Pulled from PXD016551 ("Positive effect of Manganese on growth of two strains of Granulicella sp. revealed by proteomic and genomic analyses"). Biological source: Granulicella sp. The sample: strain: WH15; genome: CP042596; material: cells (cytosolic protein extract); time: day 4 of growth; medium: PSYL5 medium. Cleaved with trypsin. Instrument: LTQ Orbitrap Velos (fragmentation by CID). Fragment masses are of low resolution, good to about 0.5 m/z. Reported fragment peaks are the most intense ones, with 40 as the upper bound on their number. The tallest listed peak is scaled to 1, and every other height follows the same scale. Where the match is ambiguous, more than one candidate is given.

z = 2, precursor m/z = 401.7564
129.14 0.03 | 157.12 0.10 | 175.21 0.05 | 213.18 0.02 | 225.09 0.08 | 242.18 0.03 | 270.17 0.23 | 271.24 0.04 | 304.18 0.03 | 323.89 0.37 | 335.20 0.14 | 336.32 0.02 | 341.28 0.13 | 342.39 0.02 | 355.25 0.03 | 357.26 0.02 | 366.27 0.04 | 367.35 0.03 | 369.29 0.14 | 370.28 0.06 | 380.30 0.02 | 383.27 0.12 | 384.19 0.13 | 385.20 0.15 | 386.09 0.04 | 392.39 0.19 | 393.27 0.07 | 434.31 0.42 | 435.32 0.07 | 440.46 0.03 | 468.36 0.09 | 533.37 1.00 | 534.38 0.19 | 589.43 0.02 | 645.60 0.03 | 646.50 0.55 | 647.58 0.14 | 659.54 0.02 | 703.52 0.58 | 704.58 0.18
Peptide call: VGLVVSTK (low, 50%) or VGIVVSTK (low, 50%)
These differ only by I and L, which have the same mass.
Precursor neutral mass: 801.498 Da
Ion assignments under the best match:
129.14 0.03 <n/a> | 157.12 0.10 <b2> | 175.21 0.05 <n/a> | 213.18 0.02 <n/a> | 225.09 0.08 <n/a> | 242.18 0.03 <a3> | 270.17 0.23 <b3> | 271.24 0.04 <n/a> | 304.18 0.03 <n/a> | 323.89 0.37 <y6(2+)> | 335.20 0.14 <y3> | 336.32 0.02 <n/a> | 341.28 0.13 <a4> | 342.39 0.02 <n/a> | 355.25 0.03 <n/a> | 357.26 0.02 <n/a> | 366.27 0.04 <n/a> | 367.35 0.03 <n/a> | 369.29 0.14 <b4> | 370.28 0.06 <n/a> | 380.30 0.02 <n/a> | 383.27 0.12 <n/a> | 384.19 0.13 <n/a> | 385.20 0.15 <n/a> | 386.09 0.04 <n/a> | 392.39 0.19 <n/a> | 393.27 0.07 <n/a> | 434.31 0.42 <y4> | 435.32 0.07 <y4 iso1> | 440.46 0.03 <n/a> | 468.36 0.09 <b5> | 533.37 1.00 <y5> | 534.38 0.19 <y5 iso1> | 589.43 0.02 <n/a> | 645.60 0.03 <n/a> | 646.50 0.55 <y6> | 647.58 0.14 <y6 iso1> | 659.54 0.02 <n/a> | 703.52 0.58 <y7> | 704.58 0.18 <y7 iso1>